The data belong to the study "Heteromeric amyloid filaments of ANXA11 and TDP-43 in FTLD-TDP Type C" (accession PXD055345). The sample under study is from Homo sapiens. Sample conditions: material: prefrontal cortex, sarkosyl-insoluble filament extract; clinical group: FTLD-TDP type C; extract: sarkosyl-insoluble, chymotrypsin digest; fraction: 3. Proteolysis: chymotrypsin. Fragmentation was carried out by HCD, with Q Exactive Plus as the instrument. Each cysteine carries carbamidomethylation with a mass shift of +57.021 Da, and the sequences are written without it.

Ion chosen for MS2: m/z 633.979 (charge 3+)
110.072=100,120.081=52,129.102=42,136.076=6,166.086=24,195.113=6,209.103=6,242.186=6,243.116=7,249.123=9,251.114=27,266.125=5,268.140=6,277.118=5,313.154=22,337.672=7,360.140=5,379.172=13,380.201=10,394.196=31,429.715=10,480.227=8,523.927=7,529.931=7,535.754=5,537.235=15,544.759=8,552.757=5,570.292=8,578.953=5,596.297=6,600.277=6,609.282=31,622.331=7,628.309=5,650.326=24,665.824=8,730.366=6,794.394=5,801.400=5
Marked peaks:
m/z 166.086: y1+ +F
m/z 313.154: y2+ +F
m/z 570.292: y4+ +KE
m/z 596.297: y15+++
m/z 251.114: b2+ +[Acetyl]-AH
m/z 379.172: b3+ +Q
m/z 650.326: b6+ +TGI
m/z 394.196: b7++ +H
m/z 429.715: b8++ +A
m/z 544.759: b10++ +TE
m/z 609.282: b11++ +E
m/z 665.824: b12++ +L
m/z 794.394: b14++ +KE
m/z 535.754: b10-H2O++
m/z 600.277: b11-H2O++
m/z 622.331: a6+
m/z 628.309: prec-NH3+++
m/z 209.103: internal HA
m/z 242.186: internal LK
m/z 249.123: internal EF-CO
m/z 266.125: internal HQ
m/z 277.118: internal EF
m/z 360.140: internal TEE
m/z 110.072: immonium H
m/z 120.081: immonium F
Proposed peptides:
1. [Acetyl]-AHQTGIHATEELKEFF [99%]
Mods: acetylation on the N-terminus
Share of listed intensity explained: 75%